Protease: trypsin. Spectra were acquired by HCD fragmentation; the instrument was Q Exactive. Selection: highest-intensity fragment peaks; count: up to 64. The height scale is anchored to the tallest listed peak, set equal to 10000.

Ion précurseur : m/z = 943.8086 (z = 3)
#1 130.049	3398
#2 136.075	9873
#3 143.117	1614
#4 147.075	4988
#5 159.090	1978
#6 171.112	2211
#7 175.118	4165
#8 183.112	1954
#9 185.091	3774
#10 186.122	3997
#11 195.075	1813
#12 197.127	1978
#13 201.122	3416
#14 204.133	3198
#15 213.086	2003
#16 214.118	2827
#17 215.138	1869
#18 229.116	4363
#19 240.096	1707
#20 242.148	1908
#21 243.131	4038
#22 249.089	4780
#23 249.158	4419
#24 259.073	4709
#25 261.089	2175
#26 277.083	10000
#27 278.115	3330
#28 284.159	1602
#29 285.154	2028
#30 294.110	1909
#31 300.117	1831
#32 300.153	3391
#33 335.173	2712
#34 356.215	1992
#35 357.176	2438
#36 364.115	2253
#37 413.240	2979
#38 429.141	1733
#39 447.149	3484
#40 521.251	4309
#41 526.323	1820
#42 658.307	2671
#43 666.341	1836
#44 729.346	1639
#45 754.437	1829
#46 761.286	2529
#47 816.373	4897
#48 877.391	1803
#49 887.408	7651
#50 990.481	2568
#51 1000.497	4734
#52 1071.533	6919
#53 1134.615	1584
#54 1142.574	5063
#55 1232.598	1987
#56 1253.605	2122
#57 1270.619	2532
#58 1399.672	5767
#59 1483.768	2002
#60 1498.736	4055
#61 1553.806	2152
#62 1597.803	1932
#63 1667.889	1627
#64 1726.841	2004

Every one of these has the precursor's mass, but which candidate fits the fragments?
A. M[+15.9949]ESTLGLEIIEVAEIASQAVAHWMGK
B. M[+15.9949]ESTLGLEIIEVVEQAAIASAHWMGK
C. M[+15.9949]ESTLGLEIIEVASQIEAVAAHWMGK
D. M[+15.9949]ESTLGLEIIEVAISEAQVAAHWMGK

B, namely M[+15.9949]ESTLGLEIIEVVEQAAIASAHWMGK. Series b and y, matched ions: 13 for A, 20 for B, 13 for C and 13 for D.

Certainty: 0.99
Peak annotations: LG-CO internal = 143.117, imm W = 159.090, LG internal = 171.112, y2-H2O = 186.122, TL-H2O internal = 197.127, EV-CO internal = 201.122, y2 = 204.133, b2-CH4SO = 213.086, TL internal = 215.138, EV internal = 229.116, LE internal = 243.131, a2 = 249.089, b2-H2O = 259.073, b2 = 277.083, b3-CH4SO = 300.117, GLE internal = 300.153, y3 = 335.173, LEI internal = 356.215, VEQ internal = 357.176, b3 = 364.115, LGLE internal = 413.240, b4-H2O = 447.149, y4 = 521.251, y5 = 658.307, y6 = 729.346, y7 = 816.373, b8 = 877.391, y8 = 887.408, b9 = 990.481, y9 = 1000.497, y10 = 1071.533, y11 = 1142.574, b11 = 1232.598, y12-NH3 = 1253.605, y12 = 1270.619, y13 = 1399.672, y14 = 1498.736, y15 = 1597.803, y16 = 1726.841